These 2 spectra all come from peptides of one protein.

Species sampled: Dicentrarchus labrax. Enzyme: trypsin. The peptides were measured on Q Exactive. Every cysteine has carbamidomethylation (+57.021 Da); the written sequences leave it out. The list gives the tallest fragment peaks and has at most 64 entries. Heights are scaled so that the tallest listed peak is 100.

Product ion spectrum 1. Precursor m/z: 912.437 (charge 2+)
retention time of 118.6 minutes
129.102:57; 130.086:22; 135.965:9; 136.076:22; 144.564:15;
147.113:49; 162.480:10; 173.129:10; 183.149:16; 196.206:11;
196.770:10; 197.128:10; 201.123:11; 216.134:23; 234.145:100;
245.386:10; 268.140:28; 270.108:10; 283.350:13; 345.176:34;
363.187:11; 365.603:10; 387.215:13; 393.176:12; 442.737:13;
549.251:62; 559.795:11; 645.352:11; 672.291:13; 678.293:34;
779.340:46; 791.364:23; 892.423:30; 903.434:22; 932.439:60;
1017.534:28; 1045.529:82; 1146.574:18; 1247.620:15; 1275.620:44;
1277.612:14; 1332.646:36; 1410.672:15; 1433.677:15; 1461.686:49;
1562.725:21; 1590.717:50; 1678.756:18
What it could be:
* (-17.03)-QRFPCFLLTEGEESK: secure
What each peak is:
  129.102 y1-H2O
  130.086 y1-NH3
  147.113 y1
  216.134 y2-H2O
  234.145 y2
  268.140 b2
  345.176 y3-H2O
  363.187 y3
  387.215 a3
  549.251 y5
  672.291 b5
  678.293 y6
  779.340 y7
  892.423 y8
  903.434 p-H2O^2
  932.439 b7
  1017.534 a8
  1045.529 b8
  1146.574 b9
  1247.620 a10
  1275.620 b10
  1332.646 b11
  1461.686 b12
  1562.725 a13
  1590.717 b13

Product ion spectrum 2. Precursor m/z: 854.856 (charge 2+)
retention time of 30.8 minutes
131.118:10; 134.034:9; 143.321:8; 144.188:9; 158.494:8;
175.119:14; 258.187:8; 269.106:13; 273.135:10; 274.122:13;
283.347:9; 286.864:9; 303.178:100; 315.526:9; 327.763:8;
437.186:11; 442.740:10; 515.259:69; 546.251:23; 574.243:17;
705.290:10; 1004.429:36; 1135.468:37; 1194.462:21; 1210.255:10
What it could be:
* ICYHMGSETDPDQR: secure
What each peak is:
  175.119 y1
  269.106 internal HM
  274.122 b2
  303.178 y2
  437.186 b3
  515.259 y4
  546.251 a4
  574.243 b4
  705.290 b5
  1004.429 y9
  1135.468 y10
  1194.462 b10

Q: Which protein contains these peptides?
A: Peroxisomal sarcosine oxidase (pipox, A0A8C4E2U3).

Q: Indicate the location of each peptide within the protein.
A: QRFPCFLLTEGEESK (240-254), ICYHMGSETDPDQR (271-284).

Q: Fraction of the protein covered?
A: 29 of 388 residues; coverage 7%.